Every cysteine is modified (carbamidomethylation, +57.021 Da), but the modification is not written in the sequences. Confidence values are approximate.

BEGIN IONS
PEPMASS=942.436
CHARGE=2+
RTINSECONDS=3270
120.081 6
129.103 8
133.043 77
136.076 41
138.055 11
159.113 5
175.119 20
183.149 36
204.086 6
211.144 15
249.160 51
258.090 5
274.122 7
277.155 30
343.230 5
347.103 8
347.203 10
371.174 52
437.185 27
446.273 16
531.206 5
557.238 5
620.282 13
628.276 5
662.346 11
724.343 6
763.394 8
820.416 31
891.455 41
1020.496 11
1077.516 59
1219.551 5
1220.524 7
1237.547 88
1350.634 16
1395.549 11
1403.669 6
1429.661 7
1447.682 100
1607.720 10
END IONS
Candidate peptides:
- YLCPICGEAGTSEVTAR: 99%
Modifications: only the fixed ones | Bond coverage: 13 of 16 | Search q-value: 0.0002 | From protein: Cytidylyltransferase domain protein (TDE_1917, Q73LE8) | Residues: 557-573 | Protein's organism: Treponema denticola | Precursor neutral mass: 1882.857 Da
Peak labels: immonium C(cam) (133.043), immonium Y (136.076), y1 (175.119), internal-PI-28 (183.149), internal-PI (211.144), a2 (249.160), internal-CP (258.090), internal-LC (274.122), b2 (277.155), internal-CGE (347.103), y3 (347.203), internal-LCP (371.174), b3 (437.185), y4 (446.273), internal-CPIC (531.206), internal-PICGE (557.238), internal-PICGEA (628.276), y6 (662.346), y14(2+) (724.343), y7 (763.394), y8 (820.416), y9 (891.455), y10 (1020.496), y11 (1077.516), y12-17 (1220.524), y12 (1237.547), y13 (1350.634), y14-18 (1429.661), y14 (1447.682), y15 (1607.720)

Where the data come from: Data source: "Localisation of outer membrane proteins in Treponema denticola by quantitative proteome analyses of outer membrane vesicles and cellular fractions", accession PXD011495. Sample origin: Treponema denticola ATCC 35405. The sample: strain: ATCC 35405. Proteolysis: trypsin. Instrument | Q Exactive.